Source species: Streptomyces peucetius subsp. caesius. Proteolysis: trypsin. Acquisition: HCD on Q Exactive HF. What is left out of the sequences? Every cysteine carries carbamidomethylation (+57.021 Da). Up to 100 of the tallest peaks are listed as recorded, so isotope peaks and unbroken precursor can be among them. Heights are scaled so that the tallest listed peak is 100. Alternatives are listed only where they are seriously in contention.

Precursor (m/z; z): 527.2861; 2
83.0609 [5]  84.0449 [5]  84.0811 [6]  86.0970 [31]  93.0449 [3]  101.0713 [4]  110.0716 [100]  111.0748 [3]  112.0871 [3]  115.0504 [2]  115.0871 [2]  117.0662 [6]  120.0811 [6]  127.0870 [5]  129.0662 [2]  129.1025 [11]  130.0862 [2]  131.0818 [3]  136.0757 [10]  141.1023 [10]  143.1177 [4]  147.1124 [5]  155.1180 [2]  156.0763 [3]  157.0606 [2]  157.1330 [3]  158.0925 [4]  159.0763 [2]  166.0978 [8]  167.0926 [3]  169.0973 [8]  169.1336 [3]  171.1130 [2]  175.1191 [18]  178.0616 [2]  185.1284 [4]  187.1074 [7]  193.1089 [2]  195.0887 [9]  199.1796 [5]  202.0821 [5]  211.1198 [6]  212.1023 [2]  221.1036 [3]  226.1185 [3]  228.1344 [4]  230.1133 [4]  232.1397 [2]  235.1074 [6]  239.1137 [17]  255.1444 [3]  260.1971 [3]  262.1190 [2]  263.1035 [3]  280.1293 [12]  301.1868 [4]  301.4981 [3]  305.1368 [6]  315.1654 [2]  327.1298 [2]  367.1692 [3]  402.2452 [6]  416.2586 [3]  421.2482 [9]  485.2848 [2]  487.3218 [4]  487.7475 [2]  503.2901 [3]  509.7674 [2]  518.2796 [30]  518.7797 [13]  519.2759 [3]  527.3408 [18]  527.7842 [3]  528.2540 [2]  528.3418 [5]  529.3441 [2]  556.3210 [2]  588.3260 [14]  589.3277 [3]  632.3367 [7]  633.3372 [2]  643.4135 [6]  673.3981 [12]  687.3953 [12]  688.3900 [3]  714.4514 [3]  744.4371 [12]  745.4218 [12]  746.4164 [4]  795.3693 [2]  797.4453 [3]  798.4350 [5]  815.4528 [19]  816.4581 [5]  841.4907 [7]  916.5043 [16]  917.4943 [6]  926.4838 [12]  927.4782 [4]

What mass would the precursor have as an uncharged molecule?
Multiplying (m/z − 1.00728) by 2 gives a neutral mass of 1052.558 Da.

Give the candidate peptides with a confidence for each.
HTQVWGLGR 99%

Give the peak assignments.
110.07 H immonium, 86.10 L/I immonium, 518.28 parent-H2O²⁺, 815.45 y7, 175.12 y1, 239.11 b2, 916.50 y8, 588.33 y5, 518.78 parent-H2O²⁺ isotope, 687.40 y6, 211.12 a2, 402.25 y4, 816.46 y7 isotope, 84.04 Q-NH3 immonium, 798.44 y7-NH3, 101.07 Q immonium, 228.13 int QV, 158.09 y1-NH3, 230.11 int TQ, 143.12 int GL-CO, 111.07 H immonium isotope, 221.10 b2-H2O, 589.33 y5 isotope, 112.09 R-NH3 immonium, 367.17 b3, 232.14 y2, 212.10 int TQ-H2O, 171.11 int GL

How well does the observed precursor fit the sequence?
The calculated m/z equals 527.2831; accordingly, the error equals +5.8 ppm.

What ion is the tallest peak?
At m/z 110.0716 the ion is H immonium, which denotes the immonium ion of histidine.